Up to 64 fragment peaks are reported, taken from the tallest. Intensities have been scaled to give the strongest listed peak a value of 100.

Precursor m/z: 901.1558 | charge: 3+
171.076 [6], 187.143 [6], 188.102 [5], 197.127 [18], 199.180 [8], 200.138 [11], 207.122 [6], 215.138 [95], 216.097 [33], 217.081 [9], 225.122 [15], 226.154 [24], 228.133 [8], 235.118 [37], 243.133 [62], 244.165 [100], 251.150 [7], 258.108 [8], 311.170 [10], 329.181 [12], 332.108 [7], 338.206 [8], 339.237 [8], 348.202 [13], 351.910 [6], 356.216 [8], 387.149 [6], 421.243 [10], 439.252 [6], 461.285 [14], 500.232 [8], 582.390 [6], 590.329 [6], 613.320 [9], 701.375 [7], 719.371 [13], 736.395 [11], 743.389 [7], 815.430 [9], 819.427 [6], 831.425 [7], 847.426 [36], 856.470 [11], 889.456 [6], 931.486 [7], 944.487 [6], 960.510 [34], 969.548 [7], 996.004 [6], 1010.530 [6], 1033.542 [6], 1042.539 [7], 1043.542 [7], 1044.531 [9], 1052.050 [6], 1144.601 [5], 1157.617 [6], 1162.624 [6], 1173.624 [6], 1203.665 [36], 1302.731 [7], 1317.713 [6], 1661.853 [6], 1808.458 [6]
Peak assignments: 188.102 int. TN-28, 197.127 int. VP, 200.138 int. NI-28, 207.122 int. PH-28, 215.138 a2, 216.097 int. TN, 225.122 b2-18, 226.154 y2-18, 228.133 int. NI, 235.118 int. PH, 243.133 b2, 244.165 y2, 251.150 int. HI, 258.108 int. EQ, 311.170 int. LTN-18, 329.181 int. LTN, 338.206 b3-18, 339.237 y3-18, 348.202 int. PHI, 356.216 b3, 387.149 int. EEQ, 439.252 b4-18, 461.285 int. PHII, 500.232 int. IEEQ, 590.329 int. PHIIE, 719.371 int. PHIIEE, 743.389 y6, 856.470 y7, 969.548 y8, 1173.624 y20^2, 1203.665 y10, 1302.731 y11
Proposed peptide: ELLTNINTEDKKVPHIIEEQIPK (prob. 90%)
Molecular formula: C120H201N31O39; Calculated monoisotopic mass: 2700.4698 Da; Explained intensity: 69%; Protein: N-acetylmuramic acid 6-phosphate etherase (murQ, A5FAF8); Position in protein: 24-46; Observed mass: 2700.446 Da

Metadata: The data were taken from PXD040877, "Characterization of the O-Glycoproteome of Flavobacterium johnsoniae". Species sampled: Flavobacterium johnsoniae UW101. Sample conditions: strain: UW101; material: soluble fraction; extract: SDS-PAGE gel bands, trypsin digest. Digestion protease: trypsin. The instrument was Orbitrap Fusion Lumos.